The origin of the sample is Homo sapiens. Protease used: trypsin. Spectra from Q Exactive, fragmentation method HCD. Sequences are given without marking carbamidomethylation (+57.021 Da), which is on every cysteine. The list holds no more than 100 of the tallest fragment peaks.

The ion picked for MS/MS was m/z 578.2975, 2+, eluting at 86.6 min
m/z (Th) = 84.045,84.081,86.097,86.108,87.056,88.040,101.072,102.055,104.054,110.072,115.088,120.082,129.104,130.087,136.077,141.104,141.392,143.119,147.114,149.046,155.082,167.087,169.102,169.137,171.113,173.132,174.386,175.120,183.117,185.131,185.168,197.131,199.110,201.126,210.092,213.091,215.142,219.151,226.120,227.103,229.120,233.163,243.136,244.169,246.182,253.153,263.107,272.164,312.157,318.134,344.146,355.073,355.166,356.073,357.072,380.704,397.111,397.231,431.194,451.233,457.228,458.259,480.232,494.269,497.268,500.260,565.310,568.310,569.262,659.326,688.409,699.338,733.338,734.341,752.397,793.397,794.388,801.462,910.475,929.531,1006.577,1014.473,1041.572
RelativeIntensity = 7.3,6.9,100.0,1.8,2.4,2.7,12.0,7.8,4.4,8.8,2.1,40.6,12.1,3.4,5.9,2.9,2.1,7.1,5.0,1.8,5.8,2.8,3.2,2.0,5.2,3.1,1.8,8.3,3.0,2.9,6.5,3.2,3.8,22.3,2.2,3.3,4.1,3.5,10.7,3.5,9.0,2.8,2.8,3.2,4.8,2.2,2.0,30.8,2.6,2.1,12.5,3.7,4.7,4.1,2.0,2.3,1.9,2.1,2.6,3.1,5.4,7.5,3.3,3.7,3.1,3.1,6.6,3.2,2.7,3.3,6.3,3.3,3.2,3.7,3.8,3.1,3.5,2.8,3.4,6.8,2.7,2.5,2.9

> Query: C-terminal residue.
Valine, V.

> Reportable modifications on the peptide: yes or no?
The answer is no.

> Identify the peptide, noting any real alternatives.
1. DIDLMAPQPGV 0.95

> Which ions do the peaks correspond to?
mz,ion
84.05,imm(Q-NH3)
86.10,imm(L/I)
88.04,a1
101.07,imm(Q)
104.05,imm(M)
201.13,a2
229.12,b2
272.16,y3
344.15,b3
431.19,int DLMA
457.23,b4
497.27,y5
568.31,y6
699.34,y7

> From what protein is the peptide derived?
Mitochondrial import receptor subunit TOM6 homolog (TOMM6, Q96B49), residues 64 to 74.

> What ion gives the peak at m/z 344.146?
The ion observed at m/z 344.146 is b3. It represents the first 3 residues (DID), charge 1+.

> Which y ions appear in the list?
y3, y5, y6 and y7.

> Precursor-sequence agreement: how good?
Theoretical m/z = 578.2894, thus error = +14.1 ppm.